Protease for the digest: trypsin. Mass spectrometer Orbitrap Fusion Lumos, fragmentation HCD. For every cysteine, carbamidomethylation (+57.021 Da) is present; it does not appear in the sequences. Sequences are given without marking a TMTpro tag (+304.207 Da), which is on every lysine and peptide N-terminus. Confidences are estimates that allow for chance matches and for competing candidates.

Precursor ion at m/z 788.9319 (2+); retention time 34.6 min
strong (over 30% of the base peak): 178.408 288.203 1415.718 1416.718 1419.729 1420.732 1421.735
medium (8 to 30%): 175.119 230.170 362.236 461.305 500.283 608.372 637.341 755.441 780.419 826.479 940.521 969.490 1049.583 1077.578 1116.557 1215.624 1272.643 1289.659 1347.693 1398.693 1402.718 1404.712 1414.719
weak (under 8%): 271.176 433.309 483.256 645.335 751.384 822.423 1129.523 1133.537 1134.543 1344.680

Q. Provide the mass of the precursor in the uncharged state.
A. First m/z − 1.00728, then × 2: 1575.849 Da.

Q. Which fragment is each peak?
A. 175.119 is y1 +R | 288.203 is y2 +L | 500.283 is y4 +PD | 637.341 is y5 +H | 751.384 is y6 +N | 822.423 is y7 +A | 969.490 is y8 +F | 1116.557 is y9 +F | 1215.624 is y10 +V | 362.236 is b1 +G | 461.305 is b2 +V | 608.372 is b3 +F | 755.441 is b4 +F | 826.479 is b5 +A | 940.521 is b6 +N | 1077.578 is b7 +H | 1289.659 is b9 +PD | 645.335 is b9^2 | 271.176 is y2-NH3 | 483.256 is y4-NH3 | 1272.643 is b9-NH3 | 433.309 is a2 | 1049.583 is a7 | 780.419 is parent-NH3^2

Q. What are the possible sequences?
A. GVFFANHPDLR, probability 99%

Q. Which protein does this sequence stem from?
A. NADH dehydrogenase [ubiquinone] iron-sulfur protein 3, mitochondrial (NDUFS3, O75489), residues 175 to 185.

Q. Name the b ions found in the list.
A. b1, b2, b3, b4, b5, b6, b7 and b9.